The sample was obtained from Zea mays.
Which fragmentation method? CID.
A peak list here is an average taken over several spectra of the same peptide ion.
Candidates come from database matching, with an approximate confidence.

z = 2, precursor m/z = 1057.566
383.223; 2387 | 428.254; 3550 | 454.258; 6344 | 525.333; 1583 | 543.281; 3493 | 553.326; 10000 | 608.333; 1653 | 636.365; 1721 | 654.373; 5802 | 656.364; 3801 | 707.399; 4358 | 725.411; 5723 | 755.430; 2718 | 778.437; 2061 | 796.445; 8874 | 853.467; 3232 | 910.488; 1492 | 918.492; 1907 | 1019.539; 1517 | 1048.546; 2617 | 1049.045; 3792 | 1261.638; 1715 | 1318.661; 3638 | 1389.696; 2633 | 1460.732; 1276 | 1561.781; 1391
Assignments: 428.25 [y4] | 543.28 [y5] | 656.36 [y6] | 755.43 [y7] | 918.49 [y8] | 1019.54 [y9] | 1261.64 [y12] | 1318.66 [y13] | 1389.70 [y14] | 1460.73 [y15] | 1561.78 [y16] | 383.22 [b4] | 454.26 [b5] | 553.33 [b6] | 654.37 [b7] | 725.41 [b8] | 796.45 [b9] | 853.47 [b10] | 910.49 [b11] | 636.37 [b7-H2O] | 707.40 [b8-H2O] | 778.44 [b9-H2O] | 525.33 [a6] | 1048.55 [precursor-H2O++] | 1049.05 [precursor-NH3++]
Assignment: PLTAAVTAAGGNATYVLDGVPR (confident, 99%)
Modifications: none | Formula: C93H152N26O30 | Intensity explained: 98% | Cleavages seen: 14 of 21